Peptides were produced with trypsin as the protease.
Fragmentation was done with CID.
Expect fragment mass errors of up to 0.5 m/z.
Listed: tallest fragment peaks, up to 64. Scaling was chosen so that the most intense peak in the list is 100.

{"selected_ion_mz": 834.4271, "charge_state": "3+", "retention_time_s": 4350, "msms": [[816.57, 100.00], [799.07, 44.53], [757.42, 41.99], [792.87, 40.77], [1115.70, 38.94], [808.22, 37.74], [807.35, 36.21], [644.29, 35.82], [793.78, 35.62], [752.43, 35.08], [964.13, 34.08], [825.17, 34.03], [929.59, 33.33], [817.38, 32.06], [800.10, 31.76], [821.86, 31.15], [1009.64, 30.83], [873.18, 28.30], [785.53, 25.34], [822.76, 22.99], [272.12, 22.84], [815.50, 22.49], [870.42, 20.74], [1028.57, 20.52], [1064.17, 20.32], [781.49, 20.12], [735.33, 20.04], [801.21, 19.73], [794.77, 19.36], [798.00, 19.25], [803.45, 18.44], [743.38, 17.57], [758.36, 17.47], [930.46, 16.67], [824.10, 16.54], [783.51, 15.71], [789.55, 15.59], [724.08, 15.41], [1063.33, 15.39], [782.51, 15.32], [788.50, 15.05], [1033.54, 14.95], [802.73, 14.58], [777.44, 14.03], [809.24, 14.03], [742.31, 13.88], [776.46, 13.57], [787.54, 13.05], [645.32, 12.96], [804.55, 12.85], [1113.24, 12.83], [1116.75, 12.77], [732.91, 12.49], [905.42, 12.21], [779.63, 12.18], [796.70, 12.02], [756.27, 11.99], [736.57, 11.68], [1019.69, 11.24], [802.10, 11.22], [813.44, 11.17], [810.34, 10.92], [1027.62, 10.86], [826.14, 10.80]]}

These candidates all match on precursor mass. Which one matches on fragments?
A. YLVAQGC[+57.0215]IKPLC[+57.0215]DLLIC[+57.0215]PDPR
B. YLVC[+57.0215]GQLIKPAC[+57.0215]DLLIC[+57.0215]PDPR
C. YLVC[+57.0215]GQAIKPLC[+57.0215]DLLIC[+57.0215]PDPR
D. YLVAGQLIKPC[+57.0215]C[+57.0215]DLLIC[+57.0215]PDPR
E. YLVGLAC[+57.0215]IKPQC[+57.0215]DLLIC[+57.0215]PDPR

A

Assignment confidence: 0.99
Fragment annotation: 816.57 = b14²⁺ | 799.07 = y13²⁺ | 757.42 = y6 | 1115.70 = b19²⁺ | 644.29 = y5 | 964.13 = y16²⁺ | 929.59 = b16²⁺ | 1009.64 = b17²⁺ | 873.18 = b15²⁺ | 272.12 = y2 | 870.42 = y7 | 735.33 = y12²⁺ | 758.36 = y6 iso1 | 1033.54 = b9 | 645.32 = y5 iso1 | 1113.24 = y19²⁺ | 905.42 = b8